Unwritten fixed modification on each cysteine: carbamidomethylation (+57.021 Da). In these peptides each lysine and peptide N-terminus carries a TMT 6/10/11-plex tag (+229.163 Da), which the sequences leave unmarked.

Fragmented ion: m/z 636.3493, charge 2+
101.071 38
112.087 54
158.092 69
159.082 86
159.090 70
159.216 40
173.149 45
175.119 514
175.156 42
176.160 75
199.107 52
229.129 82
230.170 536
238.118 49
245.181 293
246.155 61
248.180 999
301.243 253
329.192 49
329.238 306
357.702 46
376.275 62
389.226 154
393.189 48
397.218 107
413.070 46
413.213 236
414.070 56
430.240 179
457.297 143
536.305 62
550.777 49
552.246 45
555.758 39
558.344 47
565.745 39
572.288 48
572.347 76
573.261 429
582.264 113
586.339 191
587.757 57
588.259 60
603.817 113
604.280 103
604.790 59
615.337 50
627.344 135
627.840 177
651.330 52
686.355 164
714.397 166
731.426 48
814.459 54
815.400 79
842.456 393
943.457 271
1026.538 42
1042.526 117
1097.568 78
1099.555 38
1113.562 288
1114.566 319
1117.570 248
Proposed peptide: VQEQQPSAR
Conf.: high, 99%
Mass error: +0.6 ppm | Cleavages seen: 7 of 8 | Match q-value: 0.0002 | From protein: Bifunctional acetate--CoA ligase family protein/GNAT family N-acetyltransferase (E8L03_15590, A0ABX6NHZ0) | Residues: 572-580 | Order taken from the database: P6-S7
Identified fragments: 101.071 -> immonium Q | 112.087 -> immonium R-NH3 | 158.092 -> y1-NH3 | 175.119 -> y1 | 229.129 -> y2-NH3 | 230.170 -> intact tag | 246.155 -> y2 | 301.243 -> a1 | 329.238 -> b1 | 413.213 -> y4-NH3 | 430.240 -> y4 | 457.297 -> b2 | 558.344 -> a3 | 586.339 -> b3 | 627.344 -> parent-H2O 2+ | 627.840 -> parent-NH3 2+ | 686.355 -> y6 | 714.397 -> b4 | 814.459 -> a5 | 815.400 -> y7 | 842.456 -> b5 | 943.457 -> y8 | 1026.538 -> b7 | 1097.568 -> b8

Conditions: The specimen is from Oceanidesulfovibrio marinus. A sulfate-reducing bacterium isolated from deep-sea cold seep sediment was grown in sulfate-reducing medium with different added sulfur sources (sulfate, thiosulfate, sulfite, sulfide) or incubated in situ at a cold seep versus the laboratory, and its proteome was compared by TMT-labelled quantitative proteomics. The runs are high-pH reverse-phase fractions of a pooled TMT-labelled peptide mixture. Sample conditions: run type: fraction series; strain: CS1; material: cells. Enzyme: trypsin. Run on Q Exactive Plus, fragmented with HCD.